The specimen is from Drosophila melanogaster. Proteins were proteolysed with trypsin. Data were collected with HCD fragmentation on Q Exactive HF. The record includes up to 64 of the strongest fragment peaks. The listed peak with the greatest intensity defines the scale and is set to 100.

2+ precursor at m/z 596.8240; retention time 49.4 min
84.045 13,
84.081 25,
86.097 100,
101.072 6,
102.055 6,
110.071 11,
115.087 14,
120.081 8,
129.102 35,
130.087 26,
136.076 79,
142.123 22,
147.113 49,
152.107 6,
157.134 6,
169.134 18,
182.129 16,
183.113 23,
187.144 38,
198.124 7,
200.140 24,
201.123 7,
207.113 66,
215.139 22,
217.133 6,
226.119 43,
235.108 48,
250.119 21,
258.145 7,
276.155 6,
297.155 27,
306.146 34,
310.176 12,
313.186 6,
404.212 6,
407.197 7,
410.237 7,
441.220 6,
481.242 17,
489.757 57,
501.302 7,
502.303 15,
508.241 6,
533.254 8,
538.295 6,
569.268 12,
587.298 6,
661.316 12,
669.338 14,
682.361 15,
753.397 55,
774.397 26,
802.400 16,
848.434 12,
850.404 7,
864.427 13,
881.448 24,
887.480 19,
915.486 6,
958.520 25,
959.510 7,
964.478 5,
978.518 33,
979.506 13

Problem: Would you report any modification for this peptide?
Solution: None to report.

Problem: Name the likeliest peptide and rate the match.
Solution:
1) LTPQAIQMYK (0.99)

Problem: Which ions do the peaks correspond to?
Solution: 84.045 imm. Q-NH3; 84.081 imm. K-NH3; 86.097 imm. L/I; 101.072 imm. Q; 129.102 y1-H2O; 130.087 y1-NH3; 136.076 imm. Y; 147.113 y1; 187.144 a2; 198.124 int(PQ-CO); 215.139 b2; 226.119 int(PQ); 297.155 int(PQA); 310.176 y2; 313.186 int(QAI); 410.237 int(PQAI); 441.220 y3; 481.242 y8-NH3++; 489.757 y8++; 538.295 int(PQAIQ); 569.268 y4; 669.338 int(PQAIQM); 682.361 y5; 753.397 y6; 864.427 y7-NH3; 881.448 y7; 978.518 y8
Apparently also in the isolation window: AYALLQEAGEK, 2+, precursor 596.81. Ions: 235.108 b2; 276.155 y2; 306.146 b3; 404.212 y4; 533.254 y5; 661.316 y6; 774.397 y7; 887.480 y8; 958.520 y9